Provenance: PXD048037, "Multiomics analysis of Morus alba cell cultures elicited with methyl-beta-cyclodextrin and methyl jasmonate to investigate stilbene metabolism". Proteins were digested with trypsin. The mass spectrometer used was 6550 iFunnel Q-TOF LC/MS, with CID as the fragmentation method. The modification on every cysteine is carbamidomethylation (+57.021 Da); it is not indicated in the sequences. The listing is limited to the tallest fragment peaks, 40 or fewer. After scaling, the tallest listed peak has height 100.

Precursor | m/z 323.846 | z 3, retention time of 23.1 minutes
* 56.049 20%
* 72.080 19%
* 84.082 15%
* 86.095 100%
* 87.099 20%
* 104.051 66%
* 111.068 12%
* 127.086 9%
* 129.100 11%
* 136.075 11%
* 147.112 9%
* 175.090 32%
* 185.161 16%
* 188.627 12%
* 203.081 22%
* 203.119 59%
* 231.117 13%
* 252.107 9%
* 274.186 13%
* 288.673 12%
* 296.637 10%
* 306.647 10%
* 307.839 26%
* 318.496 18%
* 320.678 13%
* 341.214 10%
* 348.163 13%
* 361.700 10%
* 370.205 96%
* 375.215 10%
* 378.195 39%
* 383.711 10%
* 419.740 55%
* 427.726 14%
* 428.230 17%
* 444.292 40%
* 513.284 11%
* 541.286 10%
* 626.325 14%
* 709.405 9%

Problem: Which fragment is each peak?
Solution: 147.112 y1 +K, 626.325 y5, 370.205 y6^2 +I, 419.740 y7^2 +V, 231.117 b2 +MV, 129.100 y1-H2O, 203.119 a2, 252.107 internal NH, 72.080 imm V, 86.095 imm L/I, 104.051 imm M, 87.099 imm L/I iso1

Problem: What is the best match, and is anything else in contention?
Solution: MVINHLDK - good

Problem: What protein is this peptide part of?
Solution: CCT-theta (L484_025149, W9RAQ1, Morus notabilis), residues 50 to 57.

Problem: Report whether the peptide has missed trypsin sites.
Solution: There are none.

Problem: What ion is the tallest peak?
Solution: The identity of the m/z 86.095 peak is imm L/I: the immonium ion of leucine or isoleucine.